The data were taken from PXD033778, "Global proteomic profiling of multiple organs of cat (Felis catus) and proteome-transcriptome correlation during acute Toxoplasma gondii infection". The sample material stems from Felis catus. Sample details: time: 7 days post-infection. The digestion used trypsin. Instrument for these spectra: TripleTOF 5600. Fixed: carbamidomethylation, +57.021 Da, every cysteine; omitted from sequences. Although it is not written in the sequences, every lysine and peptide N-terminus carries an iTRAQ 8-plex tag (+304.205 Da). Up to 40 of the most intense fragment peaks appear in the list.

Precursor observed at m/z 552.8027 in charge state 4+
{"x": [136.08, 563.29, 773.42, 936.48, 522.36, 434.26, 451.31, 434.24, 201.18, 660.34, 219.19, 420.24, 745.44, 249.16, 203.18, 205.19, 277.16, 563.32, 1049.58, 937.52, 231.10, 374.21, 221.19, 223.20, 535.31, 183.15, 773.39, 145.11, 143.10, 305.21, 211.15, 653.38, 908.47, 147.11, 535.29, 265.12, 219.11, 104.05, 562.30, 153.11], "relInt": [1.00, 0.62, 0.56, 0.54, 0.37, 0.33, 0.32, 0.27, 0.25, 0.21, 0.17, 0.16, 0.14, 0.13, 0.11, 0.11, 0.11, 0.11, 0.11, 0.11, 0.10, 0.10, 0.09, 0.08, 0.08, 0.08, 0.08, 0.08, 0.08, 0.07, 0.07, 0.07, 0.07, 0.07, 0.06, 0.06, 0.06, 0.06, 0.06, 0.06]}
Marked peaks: 451.31 [y1 +K], 522.36 [y2 +A], 653.38 [y3 +M], 434.26 [b1 +E], 563.29 [b2 +E], 660.34 [b3 +P], 773.42 [b4 +I], 936.48 [b5 +Y], 1049.58 [b6 +I], 535.31 [a2], 231.10 [int TE], 104.05 [immonium M], 136.08 [immonium Y], 305.21 [tag ion]
Candidate: EEPIYIITEYMAK (prob. 0.99)
PTMs: only the fixed ones; Formula: C88[13C]14H162N20[15N]2O29S; Cleavages seen: 9 of 12; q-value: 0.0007; Residues the ladder does not order: I7-Y10